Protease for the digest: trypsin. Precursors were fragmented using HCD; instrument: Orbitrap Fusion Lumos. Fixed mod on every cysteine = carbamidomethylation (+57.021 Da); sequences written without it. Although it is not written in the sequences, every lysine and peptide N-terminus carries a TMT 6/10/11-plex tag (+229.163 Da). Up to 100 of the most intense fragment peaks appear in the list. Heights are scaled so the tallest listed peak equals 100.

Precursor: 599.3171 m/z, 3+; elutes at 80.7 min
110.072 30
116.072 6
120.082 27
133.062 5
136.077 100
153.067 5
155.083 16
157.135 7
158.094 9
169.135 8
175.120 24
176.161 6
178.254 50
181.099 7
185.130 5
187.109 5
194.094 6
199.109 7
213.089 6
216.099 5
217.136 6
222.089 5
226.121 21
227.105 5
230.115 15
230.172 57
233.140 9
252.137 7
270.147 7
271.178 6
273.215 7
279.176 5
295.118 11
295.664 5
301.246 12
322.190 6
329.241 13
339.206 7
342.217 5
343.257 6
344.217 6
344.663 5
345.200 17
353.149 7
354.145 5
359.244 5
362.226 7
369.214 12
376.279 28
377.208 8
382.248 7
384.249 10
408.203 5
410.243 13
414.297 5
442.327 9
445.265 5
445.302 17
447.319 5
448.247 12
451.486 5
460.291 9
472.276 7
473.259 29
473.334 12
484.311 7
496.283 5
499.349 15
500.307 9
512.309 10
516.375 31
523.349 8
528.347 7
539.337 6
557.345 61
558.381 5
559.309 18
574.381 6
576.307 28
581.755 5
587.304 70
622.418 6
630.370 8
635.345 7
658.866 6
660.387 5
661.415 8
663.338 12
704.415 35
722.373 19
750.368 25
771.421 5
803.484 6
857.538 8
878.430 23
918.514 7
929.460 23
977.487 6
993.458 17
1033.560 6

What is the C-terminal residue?
Arginine (R)

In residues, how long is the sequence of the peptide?
14 residues long.

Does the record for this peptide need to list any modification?
Yes. On the peptide: oxidation on M1.

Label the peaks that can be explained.
immonium F 120.08; y1-NH3 158.09; y1 175.12; cleaved tag 230.17; int(PTA-H2O) 252.14; int(PTA) 270.15; y2-NH3 271.18; y5++ 279.18; y3-NH3 342.22; y3 359.24; b1 377.21; b2-CH4SO 384.25; b2 448.25; y4 460.29; b3-CH4SO 512.31; y5-H2O 539.34; y5 557.35; b3 576.31; a4 635.35; b4 663.34; y6 704.42; y7 803.48; b6 878.43; y8 918.51; b7-CH4SO 929.46; b7 993.46

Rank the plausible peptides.
M(+15.99)AQSTNDVFPTAIR - 99%

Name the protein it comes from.
Aspartate ammonia-lyase (Dhaf_4355, B8FVF8), residues 133 to 146.